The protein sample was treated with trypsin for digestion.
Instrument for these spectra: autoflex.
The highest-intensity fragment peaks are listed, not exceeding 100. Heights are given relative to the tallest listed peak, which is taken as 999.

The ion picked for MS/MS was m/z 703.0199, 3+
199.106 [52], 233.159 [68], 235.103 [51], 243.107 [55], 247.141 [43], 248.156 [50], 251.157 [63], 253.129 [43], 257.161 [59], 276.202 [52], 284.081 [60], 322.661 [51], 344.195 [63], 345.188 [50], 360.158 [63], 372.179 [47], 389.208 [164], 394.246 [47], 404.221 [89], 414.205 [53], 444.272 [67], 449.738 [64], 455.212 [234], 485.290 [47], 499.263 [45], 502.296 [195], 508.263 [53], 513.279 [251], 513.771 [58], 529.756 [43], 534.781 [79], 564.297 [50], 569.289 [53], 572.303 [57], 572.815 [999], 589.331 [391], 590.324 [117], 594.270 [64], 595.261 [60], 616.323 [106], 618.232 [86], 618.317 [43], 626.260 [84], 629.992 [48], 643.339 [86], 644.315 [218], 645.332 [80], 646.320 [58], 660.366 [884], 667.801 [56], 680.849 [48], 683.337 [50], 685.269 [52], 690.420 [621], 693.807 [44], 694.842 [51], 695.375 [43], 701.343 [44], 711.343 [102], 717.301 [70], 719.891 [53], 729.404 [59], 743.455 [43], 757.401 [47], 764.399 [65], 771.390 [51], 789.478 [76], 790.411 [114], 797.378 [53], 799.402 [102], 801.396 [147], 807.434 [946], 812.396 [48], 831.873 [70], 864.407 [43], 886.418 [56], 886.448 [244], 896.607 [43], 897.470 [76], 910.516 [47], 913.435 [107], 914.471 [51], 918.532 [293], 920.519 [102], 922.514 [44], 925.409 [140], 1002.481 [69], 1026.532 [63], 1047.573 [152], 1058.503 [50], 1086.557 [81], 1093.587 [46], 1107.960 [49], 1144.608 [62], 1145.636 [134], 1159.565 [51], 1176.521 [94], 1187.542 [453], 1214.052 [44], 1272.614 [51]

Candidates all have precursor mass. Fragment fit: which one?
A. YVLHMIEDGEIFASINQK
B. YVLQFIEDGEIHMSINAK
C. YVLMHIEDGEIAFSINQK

Answer: A
Matched b and y ions per candidate: 16 for A, 0 for B and 14 for C.

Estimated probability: 99%
Assigned peaks: 389.208 (y3), 502.296 (y4), 589.331 (y5), 660.366 (y6), 807.434 (y7), 404.221 (y7^2), 920.519 (y8), 513.279 (b4), 644.315 (b5), 322.661 (b5^2), 757.401 (b6), 886.448 (b7), 1058.503 (b9), 529.756 (b9^2), 1187.542 (b10), 594.270 (b10^2), 257.161 (y2-H2O), 572.303 (y5-NH3), 643.339 (y6-NH3), 790.411 (y7-NH3), 616.323 (a5)